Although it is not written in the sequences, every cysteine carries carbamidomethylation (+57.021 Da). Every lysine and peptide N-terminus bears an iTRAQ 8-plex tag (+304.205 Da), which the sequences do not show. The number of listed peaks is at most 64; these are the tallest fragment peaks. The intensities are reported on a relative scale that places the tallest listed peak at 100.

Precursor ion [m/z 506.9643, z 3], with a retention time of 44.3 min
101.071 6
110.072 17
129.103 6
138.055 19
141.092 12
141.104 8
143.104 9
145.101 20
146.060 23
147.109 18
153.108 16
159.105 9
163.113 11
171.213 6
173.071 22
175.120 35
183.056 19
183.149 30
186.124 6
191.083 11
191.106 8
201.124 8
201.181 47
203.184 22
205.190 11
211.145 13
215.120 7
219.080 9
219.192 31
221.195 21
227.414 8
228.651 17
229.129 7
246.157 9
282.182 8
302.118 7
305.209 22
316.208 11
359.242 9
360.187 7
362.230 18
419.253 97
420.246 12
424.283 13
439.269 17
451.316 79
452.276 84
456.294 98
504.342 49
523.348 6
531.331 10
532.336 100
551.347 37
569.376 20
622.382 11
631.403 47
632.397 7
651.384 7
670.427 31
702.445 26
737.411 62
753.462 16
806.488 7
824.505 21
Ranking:
#1 GGIVAM(+15.99)TLPIAR 90%
Monoisotopic mass: 1517.8906 Da
Precursor error: -12.9 ppm
Intensity explained: 43%
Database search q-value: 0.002
Species: Capra hircus
Neutral mass: 1517.871 Da
Explained peaks:
- 175.12: y1
- 246.16: y2
- 359.24: y3
- 456.29: y4
- 228.65: y4^2
- 569.38: y5
- 670.43: y6
- 362.23: b1
- 419.25: b2
- 532.34: b3
- 631.40: b4
- 702.45: b5
- 229.13: y2-NH3
- 439.27: y4-NH3
- 753.46: y7-CH4SO
- 824.51: y8-CH4SO
- 504.34: a3
- 282.18: PIA internal

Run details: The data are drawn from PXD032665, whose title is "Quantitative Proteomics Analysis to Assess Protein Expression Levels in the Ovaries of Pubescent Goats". The sample under study is from Capra hircus. Sample conditions: strain: Anhui white goat; material: ovary; itraq mix: prepubertal and pubertal ovaries. The digesting enzyme was trypsin. The spectra were recorded on Q Exactive HF.